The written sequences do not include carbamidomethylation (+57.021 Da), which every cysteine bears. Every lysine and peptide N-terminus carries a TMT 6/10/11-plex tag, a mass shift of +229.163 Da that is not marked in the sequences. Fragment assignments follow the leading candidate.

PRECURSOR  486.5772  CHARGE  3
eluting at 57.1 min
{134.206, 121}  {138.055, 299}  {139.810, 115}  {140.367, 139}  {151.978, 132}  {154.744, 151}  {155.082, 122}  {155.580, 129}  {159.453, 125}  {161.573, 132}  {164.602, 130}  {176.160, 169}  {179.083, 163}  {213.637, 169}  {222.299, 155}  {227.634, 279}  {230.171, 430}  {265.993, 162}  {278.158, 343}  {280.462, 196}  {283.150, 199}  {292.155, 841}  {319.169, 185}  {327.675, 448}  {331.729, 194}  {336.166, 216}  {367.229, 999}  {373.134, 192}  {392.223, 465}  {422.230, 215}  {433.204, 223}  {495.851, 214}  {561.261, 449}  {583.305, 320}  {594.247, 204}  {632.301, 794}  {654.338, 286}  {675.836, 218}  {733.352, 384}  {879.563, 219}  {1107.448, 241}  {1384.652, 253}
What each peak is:
433.204: y3
561.261: y4
632.301: y5
733.352: y6
367.229: b1
227.634: b2(2+)
583.305: b3
292.155: b3(2+)
654.338: b4
327.675: b4(2+)
283.150: b3-H2O(2+)
230.171: whole tag
Peptide: HSEAATAQREE
Reliability: 0.99
Alternative assignments: -
Modifications: only the fixed ones
Chemical formula: C56[13C]4H97N18[15N]O23
Explained intensity: 49%
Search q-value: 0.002
Organism: Homo sapiens
Observed mass: 1456.710 Da
Order not shown by the fragments: R9-E11

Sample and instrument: Sample species: Homo sapiens. Recorded for this sample: material: lung tissue; clinical group: never-smoker lung adenocarcinoma without EGFR or ALK alteration; extract: tryptic peptides, high-pH reversed-phase fraction, global proteome; fraction: 22. Digest: trypsin. The spectra come from Q Exactive, and fragmentation was by HCD.